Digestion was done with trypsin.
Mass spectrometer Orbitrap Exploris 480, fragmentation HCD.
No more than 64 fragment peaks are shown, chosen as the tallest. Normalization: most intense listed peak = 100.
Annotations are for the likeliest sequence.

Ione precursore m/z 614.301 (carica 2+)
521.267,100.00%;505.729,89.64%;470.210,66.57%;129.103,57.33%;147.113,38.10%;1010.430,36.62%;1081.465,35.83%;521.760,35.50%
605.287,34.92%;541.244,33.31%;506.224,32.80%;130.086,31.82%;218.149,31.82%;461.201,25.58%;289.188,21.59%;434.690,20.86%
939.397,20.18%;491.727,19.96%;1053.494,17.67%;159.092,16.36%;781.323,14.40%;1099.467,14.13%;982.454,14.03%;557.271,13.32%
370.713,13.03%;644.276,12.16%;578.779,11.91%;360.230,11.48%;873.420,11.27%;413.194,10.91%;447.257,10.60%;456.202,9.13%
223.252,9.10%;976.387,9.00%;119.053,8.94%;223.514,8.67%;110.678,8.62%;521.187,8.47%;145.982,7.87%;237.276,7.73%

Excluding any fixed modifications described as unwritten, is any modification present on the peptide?
The answer is no.

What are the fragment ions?
147.11 (y1 +K), 218.15 (y2 +A), 289.19 (y3 +A), 360.23 (y4 +A), 447.26 (y5 +S), 370.71 (y7++ +RH), 521.27 (y9++ +WD), 578.78 (y10++ +D), 644.28 (b5), 781.32 (b6 +H), 434.69 (b7++ +S), 939.40 (b8 +A), 470.21 (b8++), 1010.43 (b9 +A), 505.73 (b9++), 1081.47 (b10 +A), 541.24 (b10++), 129.10 (y1-H2O), 130.09 (y1-NH3), 461.20 (b8-H2O++), 982.45 (a9), 1053.49 (a10), 605.29 (prec-H2O++), 159.09 (imm. W)

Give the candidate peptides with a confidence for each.
ADWDRHSAAAK, 0.99

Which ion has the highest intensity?
It is y9++ at m/z 521.267: the last 9 residues (WDRHSAAAK), charge 2+.

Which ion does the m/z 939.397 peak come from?
m/z 939.397 represents b8, namely the first 8 residues (ADWDRHSA), charge 1+.

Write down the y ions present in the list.
y1, y2, y3, y4, y5, y7, y9 and y10.